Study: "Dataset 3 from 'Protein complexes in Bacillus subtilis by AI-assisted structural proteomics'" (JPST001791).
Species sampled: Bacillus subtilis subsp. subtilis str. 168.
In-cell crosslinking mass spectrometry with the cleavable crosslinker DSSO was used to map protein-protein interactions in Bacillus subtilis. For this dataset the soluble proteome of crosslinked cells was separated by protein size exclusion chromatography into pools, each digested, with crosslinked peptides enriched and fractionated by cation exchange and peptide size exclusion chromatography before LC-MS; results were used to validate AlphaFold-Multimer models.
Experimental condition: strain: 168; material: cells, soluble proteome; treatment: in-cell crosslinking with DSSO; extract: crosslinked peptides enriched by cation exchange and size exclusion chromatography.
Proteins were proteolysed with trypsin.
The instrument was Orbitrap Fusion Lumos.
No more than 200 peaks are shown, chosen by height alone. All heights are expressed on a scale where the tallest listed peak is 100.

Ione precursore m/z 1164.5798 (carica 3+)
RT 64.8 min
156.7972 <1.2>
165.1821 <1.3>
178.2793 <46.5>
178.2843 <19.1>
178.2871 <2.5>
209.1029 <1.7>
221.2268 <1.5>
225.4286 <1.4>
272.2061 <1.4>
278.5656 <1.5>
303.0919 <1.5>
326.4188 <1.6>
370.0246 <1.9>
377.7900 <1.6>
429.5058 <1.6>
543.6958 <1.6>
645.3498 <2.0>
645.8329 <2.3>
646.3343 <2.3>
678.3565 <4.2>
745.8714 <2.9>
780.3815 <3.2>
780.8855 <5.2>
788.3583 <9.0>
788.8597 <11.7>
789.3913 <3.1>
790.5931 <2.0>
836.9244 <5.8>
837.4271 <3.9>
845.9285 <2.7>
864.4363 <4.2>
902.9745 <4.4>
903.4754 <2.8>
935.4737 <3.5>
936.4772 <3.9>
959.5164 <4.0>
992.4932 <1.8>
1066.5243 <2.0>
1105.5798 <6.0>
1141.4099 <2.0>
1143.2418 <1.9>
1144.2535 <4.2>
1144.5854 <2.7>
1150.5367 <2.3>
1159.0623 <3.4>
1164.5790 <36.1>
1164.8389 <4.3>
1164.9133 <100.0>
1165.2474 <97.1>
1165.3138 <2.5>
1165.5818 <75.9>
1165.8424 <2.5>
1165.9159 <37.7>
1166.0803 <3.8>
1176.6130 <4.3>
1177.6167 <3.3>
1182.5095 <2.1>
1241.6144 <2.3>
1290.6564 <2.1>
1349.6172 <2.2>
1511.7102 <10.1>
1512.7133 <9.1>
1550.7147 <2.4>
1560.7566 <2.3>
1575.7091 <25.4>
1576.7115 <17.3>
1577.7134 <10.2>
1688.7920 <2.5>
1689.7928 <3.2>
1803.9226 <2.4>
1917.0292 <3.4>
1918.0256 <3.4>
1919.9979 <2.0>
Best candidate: HAGDIALWAGLAGGAESILIPEADYDM(ox)HEIIAR
Match confidence: high
Other contenders: -
Modified residues: oxidation on M27 | Chemical formula: C155H239N41O49S | Monoisotopic mass: 3490.7191 Da | Mass error: -0.4 ppm | Explained intensity: 73% | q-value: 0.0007 | Protein's organism: Bacillus subtilis | Residues whose order the peaks leave open: H1-A2, G3-L7, A15-E16, P21-E22, A23-R33
Assignments:
* 209.1029 = b2+
* 645.8329 = b14++
* 646.3343 = b14++ iso1
* 678.3565 = b7+
* 745.8714 = b16++
* 780.3815 = b17-H2O++
* 780.8855 = b17-H2O++ iso1
* 788.3583 = y13++
* 788.8597 = y13++ iso1
* 789.3913 = b17++
* 836.9244 = b18-H2O++
* 837.4271 = b18-H2O++ iso1
* 845.9285 = b18++
* 864.4363 = b8+
* 935.4737 = b9+
* 936.4772 = b9+ iso1
* 992.4932 = b10+
* 1105.5798 = b11+
* 1143.2418 = precursor-CH4SO+++
* 1164.5790 = precursor+++
* 1164.9133 = precursor+++ iso1
* 1165.2474 = precursor+++ iso2
* 1165.5818 = precursor+++ iso3
* 1176.6130 = b12+
* 1177.6167 = b12+ iso1
* 1241.6144 = y23-H2O++
* 1290.6564 = b14+
* 1349.6172 = y11+
* 1511.7102 = y13-CH4SO+
* 1512.7133 = y13-CH4SO+ iso1
* 1575.7091 = y13+
* 1576.7115 = y13+ iso1
* 1577.7134 = y13+ iso2
* 1688.7920 = y14+
* 1689.7928 = y14+ iso1
* 1803.9226 = b19+
* 1917.0292 = b20+
* 1918.0256 = b20+ iso1